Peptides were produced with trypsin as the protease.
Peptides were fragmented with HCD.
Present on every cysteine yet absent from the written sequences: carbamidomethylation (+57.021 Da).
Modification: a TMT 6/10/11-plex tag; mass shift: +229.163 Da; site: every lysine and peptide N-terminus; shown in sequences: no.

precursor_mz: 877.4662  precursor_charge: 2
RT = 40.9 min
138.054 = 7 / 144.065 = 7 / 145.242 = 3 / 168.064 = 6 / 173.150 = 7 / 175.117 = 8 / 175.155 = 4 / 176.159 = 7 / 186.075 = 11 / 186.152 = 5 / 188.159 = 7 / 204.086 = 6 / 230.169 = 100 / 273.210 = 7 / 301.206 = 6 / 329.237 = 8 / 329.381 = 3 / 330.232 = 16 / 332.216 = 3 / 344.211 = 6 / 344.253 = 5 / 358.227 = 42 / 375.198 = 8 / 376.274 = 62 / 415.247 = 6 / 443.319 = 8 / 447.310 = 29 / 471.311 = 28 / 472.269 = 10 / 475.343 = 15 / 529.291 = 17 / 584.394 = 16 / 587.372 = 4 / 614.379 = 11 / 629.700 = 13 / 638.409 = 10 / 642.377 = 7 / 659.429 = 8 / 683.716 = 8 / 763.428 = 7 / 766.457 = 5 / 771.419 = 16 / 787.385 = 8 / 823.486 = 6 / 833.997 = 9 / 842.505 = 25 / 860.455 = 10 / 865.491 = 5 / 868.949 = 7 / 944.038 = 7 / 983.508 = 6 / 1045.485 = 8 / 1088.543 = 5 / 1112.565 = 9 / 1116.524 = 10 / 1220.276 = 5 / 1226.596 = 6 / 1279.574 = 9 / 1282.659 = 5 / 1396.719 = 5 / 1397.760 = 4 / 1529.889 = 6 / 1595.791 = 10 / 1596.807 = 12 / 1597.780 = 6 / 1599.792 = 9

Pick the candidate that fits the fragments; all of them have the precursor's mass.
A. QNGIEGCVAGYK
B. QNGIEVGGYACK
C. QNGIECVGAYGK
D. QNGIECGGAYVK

D, that is, QNGIECGGAYVK.

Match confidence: 0.99
Explained peaks: tag ion = 230.169; a(1) = 330.232; b(1) = 358.227; y(1) = 376.274; b(2) = 472.269; y(2) = 475.343; b(3) = 529.291; a(4) = 614.379; y(3) = 638.409; b(4) = 642.377; y(5) = 766.457; b(5) = 771.419; y(6) = 823.486; prec-NH3^2+ = 868.949; y(7) = 983.508; b(8) = 1045.485; y(8) = 1112.565; b(9) = 1116.524; b(10) = 1279.574; y(10) = 1282.659; y(11) = 1396.719